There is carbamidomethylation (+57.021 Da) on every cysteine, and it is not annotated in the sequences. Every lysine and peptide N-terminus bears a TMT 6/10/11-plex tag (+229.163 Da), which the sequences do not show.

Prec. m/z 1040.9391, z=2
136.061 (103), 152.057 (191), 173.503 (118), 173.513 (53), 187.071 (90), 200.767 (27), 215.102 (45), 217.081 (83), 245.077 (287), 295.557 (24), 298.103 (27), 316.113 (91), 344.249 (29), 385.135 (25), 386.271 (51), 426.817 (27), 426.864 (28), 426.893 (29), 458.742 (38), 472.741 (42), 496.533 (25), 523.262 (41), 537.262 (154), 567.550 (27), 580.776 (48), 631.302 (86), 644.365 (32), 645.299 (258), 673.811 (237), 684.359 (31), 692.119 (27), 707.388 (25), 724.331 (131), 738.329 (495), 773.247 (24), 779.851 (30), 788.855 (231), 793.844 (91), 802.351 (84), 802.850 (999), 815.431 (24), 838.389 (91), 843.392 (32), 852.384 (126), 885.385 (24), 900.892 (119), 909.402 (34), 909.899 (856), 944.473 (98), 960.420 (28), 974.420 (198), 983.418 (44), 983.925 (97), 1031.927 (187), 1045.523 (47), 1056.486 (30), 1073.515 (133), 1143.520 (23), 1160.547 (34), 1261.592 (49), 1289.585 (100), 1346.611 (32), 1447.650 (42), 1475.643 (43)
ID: RGGGSGGGEESEGEEVDED (very strong, 99%)
Calculated monoisotopic mass: 2079.8668 Da; Backbone bonds with an ion: 13 of 18; From protein: Transcriptional regulator protein Pur-beta (PURB, Q96QR8); Species: Homo sapiens; Order not shown by the fragments: G2-S5
Explained peaks:
802.850 → b15(2+)
909.899 → b17(2+)
738.329 → b14(2+)
245.077 → y2-H2O
645.299 → b12(2+)
673.811 → b13(2+)
974.420 → b18(2+)
1031.927 → prec-H2O(2+)
537.262 → b10(2+)
1073.515 → b10
852.384 → b16(2+)
900.892 → b17-H2O(2+)
1289.585 → b12
944.473 → b9
793.844 → b15-H2O(2+)
316.113 → GEE internal
187.071 → GE internal
217.081 → ES internal
386.271 → b1
1261.592 → a12
580.776 → b11(2+)
1045.523 → a10
215.102 → VD internal
1475.643 → b14
1447.650 → a14
472.741 → b9(2+)
1160.547 → b11
644.365 → b5
1346.611 → b13
684.359 → b6-NH3
1056.486 → b10-NH3
298.103 → GEE-H2O internal
815.431 → b8
1143.520 → b11-NH3

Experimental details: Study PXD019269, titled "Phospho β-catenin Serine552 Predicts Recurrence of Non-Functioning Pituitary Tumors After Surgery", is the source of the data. In terms of species, the sample is from Homo sapiens. Conditions of this sample: material: pituitary tumour tissue; clinical group: non-functioning pituitary tumour; extract: TiO2 phosphopeptide enrichment; tmt channels: non-invasive/non-recurrent (126), invasive (127, 129), recurrent (130); fraction: bRPLC fraction 5. Enzyme: trypsin. These are HCD spectra acquired on LTQ Orbitrap.